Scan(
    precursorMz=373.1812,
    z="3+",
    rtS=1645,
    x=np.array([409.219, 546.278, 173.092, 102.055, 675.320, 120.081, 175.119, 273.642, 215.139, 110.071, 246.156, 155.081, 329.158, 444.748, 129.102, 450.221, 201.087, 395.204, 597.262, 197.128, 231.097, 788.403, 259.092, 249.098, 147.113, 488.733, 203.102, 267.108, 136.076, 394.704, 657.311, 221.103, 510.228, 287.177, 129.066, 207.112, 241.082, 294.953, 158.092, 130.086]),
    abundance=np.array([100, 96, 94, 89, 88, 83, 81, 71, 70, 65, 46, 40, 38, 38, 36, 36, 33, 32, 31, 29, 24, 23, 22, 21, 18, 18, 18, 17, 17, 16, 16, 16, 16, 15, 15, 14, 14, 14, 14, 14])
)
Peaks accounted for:
175.119: y1
246.156: y2
409.219: y3
546.278: y4
273.642: y4²⁺
675.320: y5
788.403: y6
394.704: y6²⁺
201.087: b2
158.092: y1-NH3
657.311: y5-H2O
329.158: y5-H2O²⁺
450.221: y7-H2O²⁺
173.092: a2
231.097: internal EE-CO
241.082: internal EE-H2O
249.098: internal EH-H2O
259.092: internal EE
267.108: internal EH
102.055: imm. E
110.071: imm. H
136.076: imm. Y
Match: AEEIEHYAR (high)
Formula: C48H72N14O17
Calculated mass: 1116.5200 Da
Intensity explained: 66%
Bond coverage: 7 of 8
Protein: NBAS subunit of NRZ tethering complex (NBAS, A2RRP1)
Protein positions: 850-858
Precursor neutral mass: 1116.522 Da

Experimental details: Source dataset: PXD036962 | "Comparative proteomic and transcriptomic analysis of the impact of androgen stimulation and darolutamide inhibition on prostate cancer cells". Origin (species): Homo sapiens. The sample: strain: VCaP; material: prostate cancer cell line. Protein cleavage by trypsin. The instrument in this experiment was Q Exactive Plus; ions were fragmented by HCD.